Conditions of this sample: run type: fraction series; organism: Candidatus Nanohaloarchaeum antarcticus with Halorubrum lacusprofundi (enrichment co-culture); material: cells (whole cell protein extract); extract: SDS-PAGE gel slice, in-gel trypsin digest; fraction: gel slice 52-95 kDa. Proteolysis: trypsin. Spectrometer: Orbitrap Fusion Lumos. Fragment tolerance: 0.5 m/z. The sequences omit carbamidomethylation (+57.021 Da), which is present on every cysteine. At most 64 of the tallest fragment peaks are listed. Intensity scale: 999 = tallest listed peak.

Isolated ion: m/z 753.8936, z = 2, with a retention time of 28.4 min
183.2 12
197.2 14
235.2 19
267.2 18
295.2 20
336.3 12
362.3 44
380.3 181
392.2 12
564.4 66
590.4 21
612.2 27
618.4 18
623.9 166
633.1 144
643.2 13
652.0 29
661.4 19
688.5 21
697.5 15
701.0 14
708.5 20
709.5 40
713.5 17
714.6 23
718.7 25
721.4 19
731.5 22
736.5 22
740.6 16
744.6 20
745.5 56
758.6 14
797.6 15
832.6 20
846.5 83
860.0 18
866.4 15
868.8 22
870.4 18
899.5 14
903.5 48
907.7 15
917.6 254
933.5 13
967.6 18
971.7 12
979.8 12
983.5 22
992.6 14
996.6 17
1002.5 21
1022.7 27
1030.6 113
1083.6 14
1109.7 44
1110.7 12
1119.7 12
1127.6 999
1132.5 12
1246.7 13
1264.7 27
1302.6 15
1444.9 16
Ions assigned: 362.3 = b3-H2O | 380.3 = b3 | 564.4 = y11²⁺ | 590.4 = b5 | 623.9 = y12-H2O²⁺ | 633.1 = y12²⁺ | 688.5 = y6 | 846.5 = y8 | 917.6 = y9 | 933.5 = b9 | 1030.6 = y10 | 1109.7 = y11-H2O | 1119.7 = b10 | 1127.6 = y11 | 1264.7 = y12
Best candidate: LEHPIATGNWVGGR, 0.99
Modified residues: none | Theoretical neutral mass: 1505.7739 Da | Matched intensity: 70% | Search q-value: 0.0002 | Measured neutral mass: 1505.773 Da | Residues the ladder does not order: L1-E2, T7-G8, V11-R14